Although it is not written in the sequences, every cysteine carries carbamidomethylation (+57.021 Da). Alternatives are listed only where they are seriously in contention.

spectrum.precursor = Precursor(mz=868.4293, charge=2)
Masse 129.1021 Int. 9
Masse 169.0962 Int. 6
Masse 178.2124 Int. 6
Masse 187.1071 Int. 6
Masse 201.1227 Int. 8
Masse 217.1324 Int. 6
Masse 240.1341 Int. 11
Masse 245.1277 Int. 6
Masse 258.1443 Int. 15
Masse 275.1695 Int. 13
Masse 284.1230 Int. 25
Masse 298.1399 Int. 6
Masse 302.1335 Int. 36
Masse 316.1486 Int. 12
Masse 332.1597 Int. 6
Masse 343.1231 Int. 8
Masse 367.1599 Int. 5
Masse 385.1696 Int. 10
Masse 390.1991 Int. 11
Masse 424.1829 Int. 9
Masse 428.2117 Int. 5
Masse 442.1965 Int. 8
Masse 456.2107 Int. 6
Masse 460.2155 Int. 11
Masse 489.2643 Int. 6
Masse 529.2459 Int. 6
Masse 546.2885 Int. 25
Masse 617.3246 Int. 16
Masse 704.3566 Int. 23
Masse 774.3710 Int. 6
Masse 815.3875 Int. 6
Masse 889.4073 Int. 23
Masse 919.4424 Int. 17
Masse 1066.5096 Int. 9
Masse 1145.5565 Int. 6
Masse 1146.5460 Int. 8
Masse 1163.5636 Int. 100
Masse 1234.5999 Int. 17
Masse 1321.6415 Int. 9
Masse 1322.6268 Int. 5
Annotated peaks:
ion	m/z
y2+	275.1695
y3+	390.1991
y4+	489.2643
y5+	546.2885
y6+	617.3246
y7+	704.3566
y9+	919.4424
y10+	1066.5096
y11+	1163.5636
y12+	1234.5999
y13+	1321.6415
b2+	187.1071
b3+	302.1335
y1-H2O+	129.1021
y2-NH3+	258.1443
y8-NH3+	815.3875
y11-H2O+	1145.5565
y11-NH3+	1146.5460
b2-H2O+	169.0962
b3-H2O+	284.1230
internal LS	201.1227
internal PF-CO	217.1324
internal PF	245.1277
internal SDL-H2O	298.1399
internal SDL	316.1486
internal PFS	332.1597
internal PFSQ	460.2155
Call: VSDLSAPFSQSAGVDQK, probability 99%
Molecular formula: C74H118N20O28; Calculated monoisotopic mass: 1734.8424 Da; Mass error: +0.9 ppm; Share of listed intensity explained: 79%; Cleavages seen: 13 of 16; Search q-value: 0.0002; Stretches of unproven order: V1-S2, S9-Q10, Q16-K17

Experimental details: The proteins were cleaved with trypsin. Mass spectrometer used: Orbitrap Fusion Lumos.